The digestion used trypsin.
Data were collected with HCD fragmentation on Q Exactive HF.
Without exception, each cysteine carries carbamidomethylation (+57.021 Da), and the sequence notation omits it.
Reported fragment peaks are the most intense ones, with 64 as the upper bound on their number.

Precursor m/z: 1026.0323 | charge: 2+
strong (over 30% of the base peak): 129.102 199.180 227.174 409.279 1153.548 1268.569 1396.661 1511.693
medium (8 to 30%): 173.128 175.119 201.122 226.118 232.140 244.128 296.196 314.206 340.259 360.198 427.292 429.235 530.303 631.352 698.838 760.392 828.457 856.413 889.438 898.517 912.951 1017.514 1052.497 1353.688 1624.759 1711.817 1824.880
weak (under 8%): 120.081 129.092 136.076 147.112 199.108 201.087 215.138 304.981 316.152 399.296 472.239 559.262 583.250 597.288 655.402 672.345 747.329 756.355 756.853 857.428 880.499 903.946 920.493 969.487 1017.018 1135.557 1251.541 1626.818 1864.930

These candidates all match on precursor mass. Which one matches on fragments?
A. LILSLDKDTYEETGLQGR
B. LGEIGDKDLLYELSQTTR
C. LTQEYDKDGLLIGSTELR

Option A, LILSLDKDTYEETGLQGR. The counts of b and y ions that match are 25 for A, 2 for B and 4 for C.

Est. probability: 99%
Peaks accounted for: 227.174 -> b2+; 199.180 -> a2+; 1268.569 -> y11+; 1153.548 -> y10+; 1511.693 -> y13+; 1396.661 -> y12+; 409.279 -> b4-H2O+; 1711.817 -> y15+; 760.392 -> y7+; 1052.497 -> y9+; 201.122 -> int LS; 631.352 -> y6+; 296.196 -> int ILS-H2O; 429.235 -> int LSLD; 889.438 -> y8+; 427.292 -> b4+; 244.128 -> int DK; 340.259 -> b3+; 698.838 -> y12++; 232.140 -> y2+; 856.413 -> y15++; 175.119 -> y1+; 1824.880 -> y16+; 912.951 -> y16++; 314.206 -> int ILS; 530.303 -> y5+; 1624.759 -> y14+; 173.128 -> int LS-CO; 360.198 -> y3+; 1017.514 -> precursor-NH3++; 898.517 -> b8+; 1251.541 -> y11-NH3+; 756.853 -> y13++ isotope; 655.402 -> b6+; 136.076 -> Imm-Y; 969.487 -> y17++; 316.152 -> int SLD; 756.355 -> y13++; 903.946 -> y16-H2O++; 1017.018 -> precursor-H2O++; 399.296 -> a4+; 472.239 -> int LDKD